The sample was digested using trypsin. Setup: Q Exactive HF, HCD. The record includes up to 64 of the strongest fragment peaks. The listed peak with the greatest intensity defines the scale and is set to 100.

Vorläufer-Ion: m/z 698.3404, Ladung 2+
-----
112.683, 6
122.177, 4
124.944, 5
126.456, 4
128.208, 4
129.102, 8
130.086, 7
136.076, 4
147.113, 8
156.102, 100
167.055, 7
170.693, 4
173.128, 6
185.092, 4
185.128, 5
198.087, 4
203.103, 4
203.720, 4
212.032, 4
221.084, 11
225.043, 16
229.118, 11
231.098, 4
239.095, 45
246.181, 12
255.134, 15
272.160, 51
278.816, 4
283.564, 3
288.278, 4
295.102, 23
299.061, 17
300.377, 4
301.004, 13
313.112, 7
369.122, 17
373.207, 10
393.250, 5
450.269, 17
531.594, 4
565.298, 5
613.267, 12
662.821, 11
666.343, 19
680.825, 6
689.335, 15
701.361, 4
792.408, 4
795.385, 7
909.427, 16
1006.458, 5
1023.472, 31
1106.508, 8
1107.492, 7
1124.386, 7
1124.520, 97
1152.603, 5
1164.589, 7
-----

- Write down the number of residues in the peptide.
  The peptide has 12 residues.

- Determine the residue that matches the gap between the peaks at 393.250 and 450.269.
  The spacing of 57.019 matches glycine (G), whose residue mass is 57.021.

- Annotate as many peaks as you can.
  147.113 [y1], 246.181 [y2], 393.250 [y3], 450.269 [y4], 565.298 [y5], 666.343 [y6], 795.385 [y7], 909.427 [y8], 1023.472 [y9], 1124.520 [y10], 662.821 [y11^2+], 272.160 [b2], 373.207 [b3], 129.102 [y1-18], 130.086 [y1-17], 1106.508 [y10-18], 1107.492 [y10-17], 255.134 [b2-17], 689.335 [precursor-18^2+], 203.103 [ET-28 internal], 231.098 [ET internal]

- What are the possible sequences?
  AK(+72.02)TNNETDGFVK [high]

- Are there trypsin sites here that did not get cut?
  No.

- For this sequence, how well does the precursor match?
  That is an error of -1.1 ppm, since the calculated m/z is 698.3412.